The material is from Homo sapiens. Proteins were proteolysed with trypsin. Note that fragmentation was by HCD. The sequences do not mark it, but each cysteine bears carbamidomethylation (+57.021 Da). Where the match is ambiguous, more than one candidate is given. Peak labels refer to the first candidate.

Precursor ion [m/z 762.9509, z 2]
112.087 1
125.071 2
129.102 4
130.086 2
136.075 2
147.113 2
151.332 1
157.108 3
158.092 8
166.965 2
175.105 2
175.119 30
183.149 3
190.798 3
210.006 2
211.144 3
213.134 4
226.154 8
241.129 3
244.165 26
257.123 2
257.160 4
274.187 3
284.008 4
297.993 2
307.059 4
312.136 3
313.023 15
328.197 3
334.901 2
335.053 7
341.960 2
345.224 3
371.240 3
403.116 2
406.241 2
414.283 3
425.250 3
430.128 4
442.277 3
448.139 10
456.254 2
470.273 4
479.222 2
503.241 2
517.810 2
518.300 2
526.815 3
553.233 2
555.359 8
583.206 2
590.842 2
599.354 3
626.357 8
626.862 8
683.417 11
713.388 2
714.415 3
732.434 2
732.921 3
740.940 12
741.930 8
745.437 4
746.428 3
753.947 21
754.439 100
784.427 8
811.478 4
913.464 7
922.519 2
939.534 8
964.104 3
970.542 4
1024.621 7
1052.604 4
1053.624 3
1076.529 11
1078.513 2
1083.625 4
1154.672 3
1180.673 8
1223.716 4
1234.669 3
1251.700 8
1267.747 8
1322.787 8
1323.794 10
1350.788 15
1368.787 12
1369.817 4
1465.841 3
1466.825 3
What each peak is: y1 (175.119) | y2 (274.187) | y3 (345.224) | y6 (714.415) | y8 (970.542) | y9 (1083.625) | y10 (1154.672) | y11 (1267.747) | y12 (1368.787) | b3 (371.240) | b4 (442.277) | b5 (555.359) | b6 (683.417) | b7 (811.478) | b7^2+ (406.241) | b8 (939.534) | b8^2+ (470.273) | b9^2+ (526.815) | b10 (1180.673) | b10^2+ (590.842) | b11 (1251.700) | b11^2+ (626.357) | b12 (1350.788) | y1-H2O (157.108) | y1-NH3 (158.092) | y2-NH3 (257.160) | y3-NH3 (328.197) | y4-NH3 (456.254) | b2-NH3 (241.129) | b4-NH3 (425.250) | b8-NH3 (922.519) | b9-H2O^2+ (517.810) | b9-NH3^2+ (518.300) | a4 (414.283) | a11 (1223.716) | a12 (1322.787) | precursor-H2O^2+ (753.947) | precursor-NH3^2+ (754.439) | int(QQ) (257.123) | imm. R-NH3 (112.087) | b11^2+ isotope (626.862) | a12 isotope (1323.794)
Candidate peptides:
* RTLALQQQLQAVR	99%
Formula: C65H117N23O19 | Monoisotopic mass: 1523.8896 Da | Matched intensity: 61% | Cleavages seen: 12 of 12 | From protein: SWI/SNF-related matrix-associated actin-dependent regulator of chromatin subfamily E member 1-related (HMG20B, Q9P0W2) | Location: 244-256 | Organism: Homo sapiens | Measured neutral mass: 1523.887 Da